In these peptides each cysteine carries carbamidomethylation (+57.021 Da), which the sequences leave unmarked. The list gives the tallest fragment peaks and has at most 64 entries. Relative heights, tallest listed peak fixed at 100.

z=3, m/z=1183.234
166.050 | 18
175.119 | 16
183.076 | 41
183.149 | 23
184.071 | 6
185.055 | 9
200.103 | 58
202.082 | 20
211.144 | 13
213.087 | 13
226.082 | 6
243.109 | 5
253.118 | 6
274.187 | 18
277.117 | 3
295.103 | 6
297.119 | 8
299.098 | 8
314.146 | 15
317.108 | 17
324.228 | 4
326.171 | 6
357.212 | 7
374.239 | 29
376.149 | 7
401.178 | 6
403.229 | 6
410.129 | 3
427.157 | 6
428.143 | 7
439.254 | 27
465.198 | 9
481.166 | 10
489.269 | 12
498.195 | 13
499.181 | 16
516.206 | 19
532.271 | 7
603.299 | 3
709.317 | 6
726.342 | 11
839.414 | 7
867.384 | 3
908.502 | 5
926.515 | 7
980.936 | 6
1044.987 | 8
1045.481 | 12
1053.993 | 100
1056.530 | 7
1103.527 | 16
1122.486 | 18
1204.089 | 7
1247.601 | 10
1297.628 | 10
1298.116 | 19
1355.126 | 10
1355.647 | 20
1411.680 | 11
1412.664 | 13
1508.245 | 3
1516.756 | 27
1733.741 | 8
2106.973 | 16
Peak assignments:
  183.076 b2-NH3
  183.149 int PI-CO
  184.071 int NS-H2O
  200.103 b2
  202.082 int NS
  211.144 int PI
  213.087 int DP
  243.109 int QN
  297.119 b3-NH3
  299.098 int NSD-H2O
  314.146 b3
  317.108 int NSD
  324.228 int PIL
  326.171 int DPI
  401.178 b4
  439.254 int DPIL
  498.195 b5-H2O
  499.181 b5-NH3
  516.206 b5
  709.317 b7-NH3
  726.342 b7
  1044.987 y20-H2O 2+
  1045.481 y20-NH3 2+
  1053.993 y20 2+
  1103.527 y21 2+
  1297.628 y25 2+
  1355.126 y26 2+
  1411.680 y27 2+
  1508.245 y29-NH3 2+
  1516.756 y29 2+
  2106.973 y20
Candidate: AQNSDPILDTSSLVPGCSSVDNIKSSQTSQNQGL
Estimated probability: 0.90
PTMs: only the fixed ones
Chemical formula: C144H239N43O59S
Monoisotopic mass: 3546.6744 Da
Bonds covered: 9 of 33
Protein: DNA-directed RNA polymerase II subunit GRINL1A (POLR2M, P0CAP2)
Precursor neutral mass: 3546.680 Da

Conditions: In terms of species, the sample is from Homo sapiens. The fragmentation method was HCD.